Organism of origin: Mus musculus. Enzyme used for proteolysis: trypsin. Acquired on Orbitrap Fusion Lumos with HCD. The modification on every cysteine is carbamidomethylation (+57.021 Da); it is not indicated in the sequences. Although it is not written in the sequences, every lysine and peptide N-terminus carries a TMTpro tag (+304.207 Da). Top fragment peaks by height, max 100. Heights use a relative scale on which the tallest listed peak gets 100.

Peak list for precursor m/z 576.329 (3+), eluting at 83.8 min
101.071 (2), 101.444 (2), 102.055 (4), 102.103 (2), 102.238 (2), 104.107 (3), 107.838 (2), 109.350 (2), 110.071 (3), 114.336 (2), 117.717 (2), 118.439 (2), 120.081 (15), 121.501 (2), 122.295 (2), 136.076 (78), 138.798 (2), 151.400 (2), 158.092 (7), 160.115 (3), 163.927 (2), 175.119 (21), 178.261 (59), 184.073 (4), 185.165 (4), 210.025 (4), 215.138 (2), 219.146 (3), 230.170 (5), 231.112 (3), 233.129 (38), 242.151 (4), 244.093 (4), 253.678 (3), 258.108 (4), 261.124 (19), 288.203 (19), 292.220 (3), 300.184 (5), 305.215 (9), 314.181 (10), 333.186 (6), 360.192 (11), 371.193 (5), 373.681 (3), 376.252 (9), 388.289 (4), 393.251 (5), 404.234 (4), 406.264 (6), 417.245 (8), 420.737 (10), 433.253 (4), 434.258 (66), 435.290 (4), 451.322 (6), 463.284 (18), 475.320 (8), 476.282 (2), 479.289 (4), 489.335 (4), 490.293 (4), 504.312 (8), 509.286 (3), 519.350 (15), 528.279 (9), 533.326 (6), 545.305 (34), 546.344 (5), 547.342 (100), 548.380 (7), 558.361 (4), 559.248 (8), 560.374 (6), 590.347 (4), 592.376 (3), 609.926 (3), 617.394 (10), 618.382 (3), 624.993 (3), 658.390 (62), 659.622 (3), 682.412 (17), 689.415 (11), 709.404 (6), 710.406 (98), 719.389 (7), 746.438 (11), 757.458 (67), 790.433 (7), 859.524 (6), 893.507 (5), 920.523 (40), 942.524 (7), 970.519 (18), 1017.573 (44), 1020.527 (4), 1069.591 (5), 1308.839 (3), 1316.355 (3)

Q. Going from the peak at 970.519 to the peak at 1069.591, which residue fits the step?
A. A residue mass of 99.068, that of valine (V), matches the observed gap of 99.072.

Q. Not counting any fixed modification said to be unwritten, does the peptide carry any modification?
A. No, none to report.

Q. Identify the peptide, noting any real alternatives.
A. EIYPYVIQELR - 99%

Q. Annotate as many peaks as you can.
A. Imm-Q (101.071); Imm-E (102.055); Imm-Y (136.076); y1-17 (158.092); y1 (175.119); YP-28 internal (233.129); IQ internal (242.151); QE internal (258.108); YP internal (261.124); y2 (288.203); intact tag (305.215); PYV internal (360.192); IQE internal (371.193); a1 (406.264); y3 (417.245); b1 (434.258); y8^2+ (509.286); a2 (519.350); y4-17 (528.279); y4 (545.305); b2 (547.342); y5 (658.390); a3 (682.412); b3 (710.406); y6 (757.458); y7 (920.523); a5 (942.524); b5 (970.519); y8 (1017.573); b6 (1069.591)